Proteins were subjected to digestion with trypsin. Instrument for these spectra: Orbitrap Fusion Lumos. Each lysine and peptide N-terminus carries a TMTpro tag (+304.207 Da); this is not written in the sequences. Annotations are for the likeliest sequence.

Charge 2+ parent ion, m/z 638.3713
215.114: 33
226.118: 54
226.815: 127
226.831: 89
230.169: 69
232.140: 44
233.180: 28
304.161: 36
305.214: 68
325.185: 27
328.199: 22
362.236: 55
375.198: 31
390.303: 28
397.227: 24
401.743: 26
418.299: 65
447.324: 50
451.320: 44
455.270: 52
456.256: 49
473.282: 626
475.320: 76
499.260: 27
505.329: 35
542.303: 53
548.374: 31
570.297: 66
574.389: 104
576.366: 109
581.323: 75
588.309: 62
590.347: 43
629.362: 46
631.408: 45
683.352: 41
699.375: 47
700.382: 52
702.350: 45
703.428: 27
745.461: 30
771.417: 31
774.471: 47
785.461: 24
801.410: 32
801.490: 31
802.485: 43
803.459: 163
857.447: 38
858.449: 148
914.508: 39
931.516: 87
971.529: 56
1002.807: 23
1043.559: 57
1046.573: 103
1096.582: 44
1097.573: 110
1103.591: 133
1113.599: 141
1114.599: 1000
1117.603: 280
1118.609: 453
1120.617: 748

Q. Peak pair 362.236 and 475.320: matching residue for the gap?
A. A difference of 113.084 is observed; it matches leucine or isoleucine (L/I), residue mass 113.084.

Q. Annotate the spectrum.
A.
- y2 +GR, 232.140
- y4 +QI, 473.282
- y5 +N[Deamidated], 588.309
- y7 +GG, 702.350
- y8 +V, 801.410
- y9 +I, 914.508
- b1 +G, 362.236
- b2 +I, 475.320
- b3 +V, 574.389
- b4 +G, 631.408
- b6 +GN[Deamidated], 803.459
- b7 +Q, 931.516
- y2-NH3, 215.114
- y3-NH3, 328.199
- y4-H2O, 455.270
- y4-NH3, 456.256
- a2, 447.324
- precursor-H2O^2+, 629.362
- whole tag, 305.214

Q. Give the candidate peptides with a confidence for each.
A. GIVGGN[Deamidated]QIGR
Confidence: 0.99

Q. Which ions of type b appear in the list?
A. b1, b2, b3, b4, b6 and b7.

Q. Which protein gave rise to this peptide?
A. Flagellar hook protein FlgE (flgE, Q6MHY9), residues 53 to 62.

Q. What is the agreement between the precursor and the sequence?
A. Calculation gives m/z 638.3706, hence an error of +1.0 ppm.

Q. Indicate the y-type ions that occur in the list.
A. y2, y4, y5, y7, y8 and y9.